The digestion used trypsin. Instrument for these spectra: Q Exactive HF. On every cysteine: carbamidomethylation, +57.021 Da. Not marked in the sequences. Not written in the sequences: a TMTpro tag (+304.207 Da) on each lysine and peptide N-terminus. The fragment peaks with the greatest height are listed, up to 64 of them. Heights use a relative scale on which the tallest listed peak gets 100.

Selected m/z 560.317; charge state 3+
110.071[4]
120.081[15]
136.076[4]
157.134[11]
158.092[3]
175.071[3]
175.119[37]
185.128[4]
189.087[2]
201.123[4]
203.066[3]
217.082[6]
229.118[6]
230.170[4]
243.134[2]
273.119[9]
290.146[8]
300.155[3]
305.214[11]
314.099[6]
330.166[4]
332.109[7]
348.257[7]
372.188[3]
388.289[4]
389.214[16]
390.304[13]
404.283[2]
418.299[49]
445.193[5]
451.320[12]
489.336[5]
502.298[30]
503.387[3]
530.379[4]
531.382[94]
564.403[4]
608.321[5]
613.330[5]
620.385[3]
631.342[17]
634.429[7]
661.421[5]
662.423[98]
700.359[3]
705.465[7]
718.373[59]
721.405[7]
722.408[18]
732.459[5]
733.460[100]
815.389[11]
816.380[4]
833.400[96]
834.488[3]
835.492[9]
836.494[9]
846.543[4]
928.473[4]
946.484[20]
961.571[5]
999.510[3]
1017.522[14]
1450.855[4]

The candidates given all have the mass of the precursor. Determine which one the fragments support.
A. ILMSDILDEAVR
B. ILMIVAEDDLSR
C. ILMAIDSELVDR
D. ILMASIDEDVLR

Pick C, ILMAIDSELVDR.

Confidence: 99%
Fragment ions:
* 175.12 = y1
* 290.15 = y2
* 389.21 = y3
* 502.30 = y4
* 631.34 = y5
* 718.37 = y6
* 833.40 = y7
* 946.48 = y8
* 1017.52 = y9
* 418.30 = b1
* 531.38 = b2
* 662.42 = b3
* 733.46 = b4
* 846.54 = b5
* 961.57 = b6
* 158.09 = y1-NH3
* 273.12 = y2-NH3
* 372.19 = y3-NH3
* 613.33 = y5-H2O
* 700.36 = y6-H2O
* 815.39 = y7-H2O
* 816.38 = y7-NH3
* 928.47 = y8-H2O
* 999.51 = y9-H2O
* 390.30 = a1
* 503.39 = a2
* 634.43 = a3
* 705.47 = a4
* 157.13 = int AI-CO
* 175.07 = int DS-CO
* 185.13 = int AI
* 189.09 = int SE-CO
* 201.12 = int ID-CO
* 203.07 = int DS
* 217.08 = int SE
* 229.12 = int ID
* 243.13 = int EL
* 300.16 = int AID
* 314.10 = int DSE-H2O
* 330.17 = int SEL
* 332.11 = int DSE
* 445.19 = int IDSE
* 305.21 = tag ion